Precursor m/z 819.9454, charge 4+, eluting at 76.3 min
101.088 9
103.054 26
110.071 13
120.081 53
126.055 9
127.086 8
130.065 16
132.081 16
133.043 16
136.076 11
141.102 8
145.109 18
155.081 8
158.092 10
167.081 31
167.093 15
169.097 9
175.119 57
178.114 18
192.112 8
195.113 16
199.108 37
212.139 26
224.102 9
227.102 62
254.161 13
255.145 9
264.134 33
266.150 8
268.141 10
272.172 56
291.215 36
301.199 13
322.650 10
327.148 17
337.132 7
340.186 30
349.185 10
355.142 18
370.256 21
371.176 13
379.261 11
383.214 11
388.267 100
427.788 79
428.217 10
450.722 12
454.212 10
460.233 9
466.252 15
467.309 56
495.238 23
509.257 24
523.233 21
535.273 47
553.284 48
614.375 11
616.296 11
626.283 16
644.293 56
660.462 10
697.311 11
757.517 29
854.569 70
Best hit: (itraq4)-THTC(cam)PPC(cam)PAPELLGGPSVFLFPPK(itraq4)PK(itraq4)
Match probability: 0.90
Calculated mass: 3275.7565 Da | Precursor mass error: -1.2 ppm | Intensity explained: 49% | Backbone bonds with an ion: 8 of 25 | Measured neutral mass: 3275.752 Da | Order not fixed by the main ion series: T1-H2, T3-C4, P6-F21
Fragment annotation: {"immonium H": 110.071, "immonium F": 120.081, "immonium C(cam)": 133.043, "whole tag": 145.109, "b2++": 192.112, "internal-PAP": 266.150, "y1+": 291.215, "b4++": 322.650, "internal-PEL": 340.186, "internal-C(cam)PP": 355.142, "y2-H2O+": 370.256, "b5++": 371.176, "y4++": 379.261, "b2+": 383.214, "y2+": 388.267, "y5++": 427.788, "b3-H2O+": 466.252, "internal-PPK(itraq4)": 467.309, "internal-PPC(cam)PA": 523.233, "internal-FPPK(itraq4)": 614.375, "a4+": 616.296, "b4-H2O+": 626.283, "b4+": 644.293, "y3+": 660.462, "y4+": 757.517, "y5+": 854.569}

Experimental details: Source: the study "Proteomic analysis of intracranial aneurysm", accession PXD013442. Sample from Homo sapiens. The sample: material: brain vessel tissue; groups in itraq mix: control and three intracranial aneurysm subgroups (pooled). Digestion was done with trypsin. Instrument: LTQ Orbitrap, HCD.